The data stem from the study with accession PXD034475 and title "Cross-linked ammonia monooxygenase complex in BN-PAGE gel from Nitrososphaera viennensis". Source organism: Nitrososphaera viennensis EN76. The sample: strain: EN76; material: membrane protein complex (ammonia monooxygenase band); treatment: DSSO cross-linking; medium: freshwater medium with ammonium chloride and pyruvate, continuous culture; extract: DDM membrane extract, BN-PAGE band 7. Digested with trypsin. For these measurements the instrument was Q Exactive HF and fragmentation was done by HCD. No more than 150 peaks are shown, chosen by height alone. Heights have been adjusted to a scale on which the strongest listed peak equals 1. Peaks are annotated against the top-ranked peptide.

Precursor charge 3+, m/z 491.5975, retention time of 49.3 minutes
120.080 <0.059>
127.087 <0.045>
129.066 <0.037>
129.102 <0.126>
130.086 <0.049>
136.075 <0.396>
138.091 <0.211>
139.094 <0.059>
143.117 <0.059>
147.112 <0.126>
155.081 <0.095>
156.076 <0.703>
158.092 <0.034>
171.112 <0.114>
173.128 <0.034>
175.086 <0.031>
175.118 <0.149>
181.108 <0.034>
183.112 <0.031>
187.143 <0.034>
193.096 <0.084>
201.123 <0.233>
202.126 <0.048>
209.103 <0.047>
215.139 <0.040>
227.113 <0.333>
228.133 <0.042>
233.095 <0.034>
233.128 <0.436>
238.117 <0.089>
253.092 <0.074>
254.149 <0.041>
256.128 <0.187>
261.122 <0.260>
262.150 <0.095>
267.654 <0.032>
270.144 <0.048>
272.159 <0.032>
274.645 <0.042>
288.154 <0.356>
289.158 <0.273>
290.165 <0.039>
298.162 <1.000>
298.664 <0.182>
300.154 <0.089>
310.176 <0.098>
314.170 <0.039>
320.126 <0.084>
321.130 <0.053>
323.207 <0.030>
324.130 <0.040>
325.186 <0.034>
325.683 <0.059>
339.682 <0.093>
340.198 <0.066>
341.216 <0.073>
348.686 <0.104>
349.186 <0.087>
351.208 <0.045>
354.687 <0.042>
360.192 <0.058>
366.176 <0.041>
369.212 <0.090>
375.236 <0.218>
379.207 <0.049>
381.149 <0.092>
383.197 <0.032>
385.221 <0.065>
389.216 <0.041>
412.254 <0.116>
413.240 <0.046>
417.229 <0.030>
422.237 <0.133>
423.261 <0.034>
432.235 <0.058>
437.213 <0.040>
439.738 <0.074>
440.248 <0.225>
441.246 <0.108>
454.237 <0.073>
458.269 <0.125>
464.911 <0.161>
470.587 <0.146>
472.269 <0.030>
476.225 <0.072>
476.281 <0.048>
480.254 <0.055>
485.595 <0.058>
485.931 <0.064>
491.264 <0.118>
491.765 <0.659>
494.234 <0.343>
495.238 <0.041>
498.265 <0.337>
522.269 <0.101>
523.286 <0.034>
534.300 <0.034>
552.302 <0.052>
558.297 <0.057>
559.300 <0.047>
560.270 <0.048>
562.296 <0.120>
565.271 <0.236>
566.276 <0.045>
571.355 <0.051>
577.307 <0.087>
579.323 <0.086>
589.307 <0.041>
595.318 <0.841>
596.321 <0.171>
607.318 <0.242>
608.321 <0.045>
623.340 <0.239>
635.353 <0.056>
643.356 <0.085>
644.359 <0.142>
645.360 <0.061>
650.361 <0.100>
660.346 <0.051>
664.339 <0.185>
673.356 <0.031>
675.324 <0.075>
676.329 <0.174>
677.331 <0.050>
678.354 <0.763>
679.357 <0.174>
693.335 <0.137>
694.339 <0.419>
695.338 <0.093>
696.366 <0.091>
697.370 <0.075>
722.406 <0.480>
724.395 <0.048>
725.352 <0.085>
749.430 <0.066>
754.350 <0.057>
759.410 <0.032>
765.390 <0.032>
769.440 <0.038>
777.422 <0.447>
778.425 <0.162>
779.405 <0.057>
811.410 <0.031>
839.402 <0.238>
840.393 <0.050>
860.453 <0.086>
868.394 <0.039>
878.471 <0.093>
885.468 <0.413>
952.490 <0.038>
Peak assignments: internal-PG-CO (127.087), internal-GA (129.066), a2 (143.117), internal-PG (155.081), y1 (156.076), b2 (171.112), internal-VT-CO (173.128), internal-VT-H2O (183.112), internal-TL-CO (187.143), internal-VT (201.123), internal-VT iso1 (202.126), y2-H2O (209.103), internal-TL (215.139), y2 (227.113), internal-TPG-H2O (238.117), internal-HD (253.092), internal-AVT-H2O (254.149), internal-TPG (256.128), internal-AVT (272.159), y6 2+ (298.162), y6 2+ iso1 (298.664), internal-DIA (300.154), internal-AHD (324.130), b7 2+ (339.682), y3 (340.198), y7 2+ (348.686), y7 2+ iso1 (349.186), internal-HDI (366.176), internal-AVTP (369.212), b4 (379.207), internal-GAHD (381.149), b8 2+ (389.216), internal-AHDI (437.213), b9 2+ (439.738), internal-PGTLA (440.248), y4 (441.246), b5-H2O (476.225), y5-H2O (480.254), p-H2O 3+ (485.595), p-H2O 3+ iso1 (485.931), b5 (494.234), b5 iso1 (495.238), y5 (498.265), b12-H2O 2+ (558.297), y6-H2O (577.307), a6 (579.323), b6-H2O (589.307), y6 (595.318), y6 iso1 (596.321), b6 (607.318), b6 iso1 (608.321), a7 (650.361), b7-H2O (660.346), b7 (678.354), b7 iso1 (679.357), y7 (696.366), y7 iso1 (697.370), a8 (749.430), b8-H2O (759.410), b8 (777.422), b8 iso1 (778.425), b9-H2O (860.453), b9 (878.471)
Rank 1: LGAHDIAVTPGTLAH
Match confidence: 99%
Not ruled out: none
Theoretical neutral mass: 1471.7783 Da
Mass error: -5.2 ppm
Protein: CTP synthase (pyrG, A0A060HNG8)
Species: Nitrososphaera viennensis
Neutral mass: 1471.771 Da
Residues whose order the peaks leave open: L1-G2, A3-H4